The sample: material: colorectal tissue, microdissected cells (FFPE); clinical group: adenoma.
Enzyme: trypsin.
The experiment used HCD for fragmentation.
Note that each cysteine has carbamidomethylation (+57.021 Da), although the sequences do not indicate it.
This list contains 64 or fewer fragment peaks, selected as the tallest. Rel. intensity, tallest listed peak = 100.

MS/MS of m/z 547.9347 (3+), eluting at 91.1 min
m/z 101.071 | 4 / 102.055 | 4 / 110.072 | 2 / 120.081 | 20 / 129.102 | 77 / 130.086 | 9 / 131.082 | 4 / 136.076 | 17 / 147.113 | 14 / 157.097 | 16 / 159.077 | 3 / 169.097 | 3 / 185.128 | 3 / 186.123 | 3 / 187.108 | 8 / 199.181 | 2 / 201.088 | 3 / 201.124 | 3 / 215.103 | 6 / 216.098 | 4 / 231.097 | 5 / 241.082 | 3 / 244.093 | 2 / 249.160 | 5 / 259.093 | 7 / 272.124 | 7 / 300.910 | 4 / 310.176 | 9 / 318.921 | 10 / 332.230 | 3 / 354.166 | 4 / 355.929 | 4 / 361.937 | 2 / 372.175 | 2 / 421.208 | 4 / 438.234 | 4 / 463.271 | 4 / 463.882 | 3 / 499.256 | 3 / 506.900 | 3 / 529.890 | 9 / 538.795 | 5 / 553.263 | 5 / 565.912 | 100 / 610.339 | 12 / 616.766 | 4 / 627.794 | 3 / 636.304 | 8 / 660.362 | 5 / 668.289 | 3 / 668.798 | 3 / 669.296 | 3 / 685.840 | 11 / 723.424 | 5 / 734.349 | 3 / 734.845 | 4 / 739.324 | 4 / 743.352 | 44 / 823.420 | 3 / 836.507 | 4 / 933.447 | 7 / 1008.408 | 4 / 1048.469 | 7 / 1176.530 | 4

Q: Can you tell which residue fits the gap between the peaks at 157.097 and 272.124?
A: The two peaks differ by 115.027; this matches aspartate (D), residue mass 115.027.

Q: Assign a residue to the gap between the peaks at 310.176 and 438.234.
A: Gap of 128.058 observed, consistent with residue mass 128.059 for glutamine (Q).

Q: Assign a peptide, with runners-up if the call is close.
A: GVDVQRFTADDQYK 99%

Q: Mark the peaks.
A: 101.071 = Imm-Q, 120.081 = Imm-F, 129.102 = a2, 130.086 = y1-NH3, 136.076 = Imm-Y, 147.113 = y1, 157.097 = b2, 187.108 = internal-VD-CO, 215.103 = internal-VD, 216.098 = internal-DQ-CO, 244.093 = internal-DQ, 272.124 = b3, 310.176 = y2, 421.208 = y3-NH3, 438.234 = y3, 499.256 = b5, 553.263 = y4, 627.794 = y10-NH3²⁺, 636.304 = y10²⁺, 668.289 = y5, 685.840 = y11²⁺, 734.349 = y12-H2O²⁺, 734.845 = y12-NH3²⁺, 739.324 = y6, 743.352 = y12²⁺

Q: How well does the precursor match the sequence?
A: Theoretical m/z = 547.9338, thus error = +1.7 ppm.

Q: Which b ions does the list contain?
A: b2, b3 and b5.